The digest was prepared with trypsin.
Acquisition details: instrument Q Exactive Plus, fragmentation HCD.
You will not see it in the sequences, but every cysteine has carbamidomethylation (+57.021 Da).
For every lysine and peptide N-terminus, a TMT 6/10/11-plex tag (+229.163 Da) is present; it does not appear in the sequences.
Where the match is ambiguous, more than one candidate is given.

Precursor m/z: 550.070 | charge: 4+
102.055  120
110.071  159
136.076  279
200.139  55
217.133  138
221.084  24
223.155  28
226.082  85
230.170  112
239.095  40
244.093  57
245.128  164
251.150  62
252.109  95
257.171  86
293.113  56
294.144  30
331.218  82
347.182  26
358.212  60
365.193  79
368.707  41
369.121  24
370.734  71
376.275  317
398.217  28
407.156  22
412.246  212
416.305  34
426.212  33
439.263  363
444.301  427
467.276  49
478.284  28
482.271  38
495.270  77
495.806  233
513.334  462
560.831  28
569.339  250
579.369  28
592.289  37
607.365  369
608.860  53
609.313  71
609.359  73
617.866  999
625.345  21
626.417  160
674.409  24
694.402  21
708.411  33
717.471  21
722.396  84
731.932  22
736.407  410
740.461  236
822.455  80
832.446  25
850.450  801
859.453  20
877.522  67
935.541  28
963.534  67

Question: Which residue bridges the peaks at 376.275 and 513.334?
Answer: The match is histidine (H): gap 137.059, residue mass 137.059.

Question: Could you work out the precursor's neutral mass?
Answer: Subtract 1.00728 from the m/z and multiply the result by 4: 2196.251 Da.

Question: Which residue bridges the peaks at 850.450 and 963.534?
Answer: Observed 113.084, residue mass 113.084, matched to leucine or isoleucine (L/I).

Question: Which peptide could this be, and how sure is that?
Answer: TIYENLPFLHNIHK, 99%

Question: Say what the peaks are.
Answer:
| m/z | ion |
|---|---|
| 102.055 | Imm-E |
| 110.071 | Imm-H |
| 136.076 | Imm-Y |
| 217.133 | int(PF-CO) |
| 223.155 | int(LH-CO) |
| 226.082 | int(EN-H2O) |
| 230.170 | whole tag |
| 244.093 | int(EN) |
| 245.128 | int(PF) |
| 251.150 | int(LH) |
| 252.109 | int(HN) |
| 257.171 | y2++ |
| 293.113 | int(YE) |
| 331.218 | b1+ |
| 358.212 | int(LPF) |
| 365.193 | int(LHN) |
| 370.734 | y4++ |
| 376.275 | y1+ |
| 398.217 | int(FLH) |
| 407.156 | int(YEN) |
| 412.246 | y8+++ |
| 416.305 | a2+ |
| 439.263 | y5++ |
| 444.301 | b2+ |
| 495.270 | int(PFLH) |
| 495.806 | y6++ |
| 513.334 | y2+ |
| 560.831 | y7-NH3++ |
| 569.339 | y7++ |
| 579.369 | a3+ |
| 607.365 | b3+ |
| 609.313 | int(PFLHN) |
| 617.866 | y8++ |
| 626.417 | y3+ |
| 674.409 | y9++ |
| 708.411 | a4+ |
| 722.396 | int(PFLHNI) |
| 736.407 | b4+ |
| 740.461 | y4+ |
| 822.455 | a5+ |
| 832.446 | b5-H2O+ |
| 850.450 | b5+ |
| 877.522 | y5+ |
| 935.541 | a6+ |
| 963.534 | b6+ |